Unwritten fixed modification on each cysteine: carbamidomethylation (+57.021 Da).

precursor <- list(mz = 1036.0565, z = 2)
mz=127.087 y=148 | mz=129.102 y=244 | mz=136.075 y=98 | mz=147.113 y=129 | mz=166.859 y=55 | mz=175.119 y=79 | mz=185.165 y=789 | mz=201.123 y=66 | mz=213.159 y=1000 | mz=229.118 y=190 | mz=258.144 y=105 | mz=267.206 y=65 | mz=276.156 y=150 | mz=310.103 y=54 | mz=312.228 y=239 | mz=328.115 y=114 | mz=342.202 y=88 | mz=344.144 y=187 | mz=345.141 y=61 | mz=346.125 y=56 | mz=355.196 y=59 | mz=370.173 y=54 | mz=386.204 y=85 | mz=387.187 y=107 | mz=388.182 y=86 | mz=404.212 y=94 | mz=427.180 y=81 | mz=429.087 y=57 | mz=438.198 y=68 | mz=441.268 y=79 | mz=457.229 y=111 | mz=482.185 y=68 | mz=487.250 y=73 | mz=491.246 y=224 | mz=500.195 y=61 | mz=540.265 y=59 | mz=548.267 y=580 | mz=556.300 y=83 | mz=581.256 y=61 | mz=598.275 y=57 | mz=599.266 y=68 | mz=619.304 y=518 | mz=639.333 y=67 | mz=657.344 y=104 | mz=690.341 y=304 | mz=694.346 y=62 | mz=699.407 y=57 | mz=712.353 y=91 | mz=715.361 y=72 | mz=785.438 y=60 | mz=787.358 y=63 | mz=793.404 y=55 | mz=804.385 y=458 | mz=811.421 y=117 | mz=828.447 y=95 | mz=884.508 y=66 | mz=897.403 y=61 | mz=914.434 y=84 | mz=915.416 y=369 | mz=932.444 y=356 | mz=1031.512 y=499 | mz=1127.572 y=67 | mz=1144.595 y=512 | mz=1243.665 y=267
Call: VLVEDTK[Carbamyl]VLVQNAAGSQEK
Match confidence: 99%
Modifications: carbamylation on K7; Molecular formula: C88H151N25O32; Monoisotopic mass: 2070.0957 Da; Precursor mass error: +1.3 ppm; Bonds covered: 17 of 18; Protein: Talin-1 (TLN1, Q9Y490); Protein's organism: Homo sapiens; Measured neutral mass: 2070.098 Da; Order taken from the database: V1-L2
Explained peaks:
147.113  y1
276.156  y2
404.212  y3
491.246  y4
548.267  y5
619.304  y6
690.341  y7
804.385  y8
932.444  y9
1031.512  y10
1144.595  y11
1243.665  y12
213.159  b2
312.228  b3
441.268  b4
556.300  b5
657.344  b6
828.447  b7
129.102  y1-H2O
258.144  y2-H2O
386.204  y3-H2O
387.187  y3-NH3
787.358  y8-NH3
914.434  y9-H2O
915.416  y9-NH3
1127.572  y11-NH3
639.333  b6-H2O
811.421  b7-NH3
185.165  a2
201.123  internal-VE-CO
229.118  internal-VE
328.115  internal-EDT-H2O
342.202  internal-LVE
344.144  internal-VED
345.141  internal-SQE
346.125  internal-EDT
370.173  internal-DTK[Carbamyl]-H2O
388.182  internal-DTK[Carbamyl]
457.229  internal-LVED
487.250  internal-DTK[Carbamyl]V

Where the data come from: This sample is of Homo sapiens origin. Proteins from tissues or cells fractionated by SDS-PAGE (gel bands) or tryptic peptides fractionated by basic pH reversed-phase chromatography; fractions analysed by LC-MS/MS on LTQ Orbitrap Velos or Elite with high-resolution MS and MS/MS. The peptides come from proteins digested with trypsin. Ion dissociation was performed by HCD.